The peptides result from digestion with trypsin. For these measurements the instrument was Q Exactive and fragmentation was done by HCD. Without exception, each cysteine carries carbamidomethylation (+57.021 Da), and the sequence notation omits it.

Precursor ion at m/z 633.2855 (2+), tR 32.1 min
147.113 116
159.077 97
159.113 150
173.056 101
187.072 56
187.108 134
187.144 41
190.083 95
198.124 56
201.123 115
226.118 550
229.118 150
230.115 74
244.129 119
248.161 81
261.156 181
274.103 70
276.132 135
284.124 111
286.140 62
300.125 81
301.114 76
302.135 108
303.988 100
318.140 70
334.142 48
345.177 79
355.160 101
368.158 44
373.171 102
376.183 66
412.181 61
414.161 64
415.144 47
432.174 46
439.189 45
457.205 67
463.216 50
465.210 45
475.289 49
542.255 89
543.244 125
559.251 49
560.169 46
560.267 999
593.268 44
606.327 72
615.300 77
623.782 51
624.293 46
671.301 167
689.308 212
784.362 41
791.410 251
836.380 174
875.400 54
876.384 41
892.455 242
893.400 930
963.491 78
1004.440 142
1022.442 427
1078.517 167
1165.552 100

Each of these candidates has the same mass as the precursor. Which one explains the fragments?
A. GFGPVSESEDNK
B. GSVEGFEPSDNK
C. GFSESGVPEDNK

The peptide is GSVEGFEPSDNK (B).

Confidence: near certain, 99%
Identified fragments:
147.113,y1
159.077,EG-CO internal
187.072,EG internal
201.123,VE-CO internal
226.118,b3-H2O
229.118,VE internal
244.129,b3
261.156,y2
286.140,VEG internal
334.142,EGF internal
345.177,a4
355.160,b4-H2O
373.171,b4
376.183,y3
412.181,b5-H2O
414.161,PSDN internal
463.216,y4
542.255,y5-H2O
543.244,y5-NH3
559.251,b6-H2O
560.267,y5
671.301,y6-H2O
689.308,y6
836.380,y7
893.400,y8
1004.440,y9-H2O
1022.442,y9
Probably co-isolated: VSDATGQMNLTK (2+, m/z 632.81): b2 187.108, y2 248.161, b3 302.135, y4 475.289, y5 606.327, y7 791.410, y8 892.455, y9 963.491, y10 1078.517, y11 1165.552